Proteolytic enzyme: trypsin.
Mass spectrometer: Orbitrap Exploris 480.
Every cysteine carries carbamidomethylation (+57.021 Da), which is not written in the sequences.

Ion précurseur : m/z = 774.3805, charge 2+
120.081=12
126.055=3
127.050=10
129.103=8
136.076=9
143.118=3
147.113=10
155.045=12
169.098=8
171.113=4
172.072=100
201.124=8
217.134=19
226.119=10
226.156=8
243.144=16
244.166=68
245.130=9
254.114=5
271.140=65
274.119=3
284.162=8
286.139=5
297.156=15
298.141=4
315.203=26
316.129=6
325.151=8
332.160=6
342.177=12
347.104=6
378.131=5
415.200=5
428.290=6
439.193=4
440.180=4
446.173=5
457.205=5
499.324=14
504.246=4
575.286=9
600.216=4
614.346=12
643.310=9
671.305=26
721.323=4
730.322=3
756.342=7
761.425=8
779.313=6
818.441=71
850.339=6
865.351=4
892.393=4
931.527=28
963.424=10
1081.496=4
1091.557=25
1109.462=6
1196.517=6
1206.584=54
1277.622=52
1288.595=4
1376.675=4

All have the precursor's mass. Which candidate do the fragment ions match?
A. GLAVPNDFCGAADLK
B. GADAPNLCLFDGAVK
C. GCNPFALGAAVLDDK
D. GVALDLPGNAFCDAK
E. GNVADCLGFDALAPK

E; GNVADCLGFDALAPK. Matched fragment ions of the b and y series: 2 for A, 1 for B, 1 for C, 1 for D and 17 for E.

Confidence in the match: 0.99
Ion assignments:
147.113  y1
244.166  y2
315.203  y3
428.290  y4
499.324  y5
614.346  y6
761.425  y7
818.441  y8
931.527  y9
1091.557  y10
1206.584  y11
1277.622  y12
172.072  b2
271.140  b3
342.177  b4
457.205  b5
730.322  b7
129.103  y1-18
226.156  y2-18
155.045  b2-17
254.114  b3-17
325.151  b4-17
439.193  b5-18
440.180  b5-17
243.144  a3
143.118  int. VA-28
169.098  int. AP
171.113  int. VA
286.139  int. VAD
347.104  int. ADC
446.173  int. VADC
120.081  imm F